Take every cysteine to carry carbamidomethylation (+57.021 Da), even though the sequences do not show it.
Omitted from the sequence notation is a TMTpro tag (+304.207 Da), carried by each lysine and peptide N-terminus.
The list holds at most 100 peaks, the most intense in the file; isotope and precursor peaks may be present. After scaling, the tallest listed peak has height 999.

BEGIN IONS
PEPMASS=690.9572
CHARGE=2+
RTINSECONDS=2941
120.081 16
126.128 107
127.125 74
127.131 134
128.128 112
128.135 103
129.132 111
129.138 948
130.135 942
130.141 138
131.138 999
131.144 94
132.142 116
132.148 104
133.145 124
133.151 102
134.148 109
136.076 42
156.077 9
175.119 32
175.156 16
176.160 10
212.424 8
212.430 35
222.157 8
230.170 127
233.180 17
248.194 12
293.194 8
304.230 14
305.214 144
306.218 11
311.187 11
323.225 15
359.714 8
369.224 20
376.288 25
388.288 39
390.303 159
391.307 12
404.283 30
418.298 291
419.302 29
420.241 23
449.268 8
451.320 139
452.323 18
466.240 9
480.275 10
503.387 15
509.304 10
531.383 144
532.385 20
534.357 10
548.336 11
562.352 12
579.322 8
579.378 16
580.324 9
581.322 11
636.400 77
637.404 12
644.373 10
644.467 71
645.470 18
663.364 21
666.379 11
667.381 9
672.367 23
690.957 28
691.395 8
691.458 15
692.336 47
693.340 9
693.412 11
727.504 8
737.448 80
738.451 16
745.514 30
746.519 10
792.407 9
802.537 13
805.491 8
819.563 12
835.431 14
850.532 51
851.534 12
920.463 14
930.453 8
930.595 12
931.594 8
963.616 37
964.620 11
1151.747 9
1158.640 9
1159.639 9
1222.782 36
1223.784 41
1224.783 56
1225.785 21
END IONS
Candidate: IILTGQK
Match confidence: good, 85%
Close rivals: ILLTGQK, speculative, 15%
Leucine and isoleucine cannot be told apart here.
Modified residues: only the fixed ones | Monoisotopic mass: 1379.8997 Da | Precursor mass error: +0.1 ppm | Explained intensity: 86% | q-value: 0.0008 | Measured neutral mass: 1379.900 Da | Residues whose order the peaks leave open: none
Ions assigned for the leading candidate:
126.128 → reporter
127.125 → reporter
127.131 → reporter
128.128 → reporter
128.135 → reporter
129.132 → reporter
129.138 → reporter
130.135 → reporter
130.141 → reporter
131.138 → reporter
131.144 → reporter
132.142 → reporter
132.148 → reporter
133.145 → reporter
133.151 → reporter
134.148 → reporter
305.214 → cleaved tag
306.218 → cleaved tag isotope
369.224 → y4^2
390.303 → a1
391.307 → a1 isotope
418.298 → b1
419.302 → b1 isotope
451.320 → y1
452.323 → y1 isotope
503.387 → a2
531.383 → b2
532.385 → b2 isotope
562.352 → y2-NH3
579.378 → y2
636.400 → y3
637.404 → y3 isotope
644.467 → b3
645.470 → b3 isotope
690.957 → precursor^2
691.458 → precursor^2 isotope
727.504 → b4-H2O
737.448 → y4
738.451 → y4 isotope
745.514 → b4
746.519 → b4 isotope
802.537 → b5
850.532 → y5
851.534 → y5 isotope
930.595 → b6
931.594 → b6 isotope
963.616 → y6
964.620 → y6 isotope

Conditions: Sample source (organism): Rattus norvegicus. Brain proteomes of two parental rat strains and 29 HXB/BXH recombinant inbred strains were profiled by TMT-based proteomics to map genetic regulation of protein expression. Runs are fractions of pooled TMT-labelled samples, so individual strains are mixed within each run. Sample conditions: material: whole brain. Proteolysis was carried out with trypsin. MS/MS on Orbitrap Fusion, fragmentation by HCD.